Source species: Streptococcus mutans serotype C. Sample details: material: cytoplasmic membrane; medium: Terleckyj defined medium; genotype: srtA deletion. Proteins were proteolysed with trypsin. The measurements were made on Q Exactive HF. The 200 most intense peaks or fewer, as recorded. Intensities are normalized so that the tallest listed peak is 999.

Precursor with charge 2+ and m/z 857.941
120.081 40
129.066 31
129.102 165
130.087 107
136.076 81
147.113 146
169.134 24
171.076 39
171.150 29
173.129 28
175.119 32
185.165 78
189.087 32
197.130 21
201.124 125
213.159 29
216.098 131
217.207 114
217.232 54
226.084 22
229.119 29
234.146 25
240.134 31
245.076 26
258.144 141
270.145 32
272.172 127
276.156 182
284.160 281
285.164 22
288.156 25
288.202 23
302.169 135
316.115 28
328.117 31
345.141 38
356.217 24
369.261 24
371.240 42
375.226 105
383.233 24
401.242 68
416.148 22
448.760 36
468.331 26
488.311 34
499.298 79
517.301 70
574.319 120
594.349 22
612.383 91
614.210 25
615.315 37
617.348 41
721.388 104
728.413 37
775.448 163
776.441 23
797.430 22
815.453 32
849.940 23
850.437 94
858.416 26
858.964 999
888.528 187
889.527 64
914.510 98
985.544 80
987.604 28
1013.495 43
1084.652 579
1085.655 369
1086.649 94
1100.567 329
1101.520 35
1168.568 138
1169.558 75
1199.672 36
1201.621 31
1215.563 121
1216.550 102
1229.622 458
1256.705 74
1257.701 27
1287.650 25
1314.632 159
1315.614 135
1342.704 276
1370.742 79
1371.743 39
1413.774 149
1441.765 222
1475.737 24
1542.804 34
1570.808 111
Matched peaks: {"175.119": "y1", "272.172": "y2", "371.240": "y3", "499.298": "y4", "612.383": "y5", "775.448": "y6", "888.528": "y7", "987.604": "y8", "1084.652": "y9", "1199.672": "y10", "1256.705": "y11", "1370.742": "y12", "216.098": "b2", "345.141": "b3", "328.117": "b3-NH3", "614.210": "b6-NH3", "136.076": "imm(Y)", "889.527": "y7+i", "1085.655": "y9+i", "1086.649": "y9+2i", "1257.701": "y11+i", "1371.743": "y12+i"}
Match: TNENGDPVLYIQVPR
Match confidence: 0.99
Other contenders: n/a
Molecular formula: C75H119N21O25
Monoisotopic mass: 1713.8686 Da
Explained intensity: 26%
Cleavages seen: 13 of 14
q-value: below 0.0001
Source protein: Dextranase (dexA, Q54443)
Position in protein: 709-723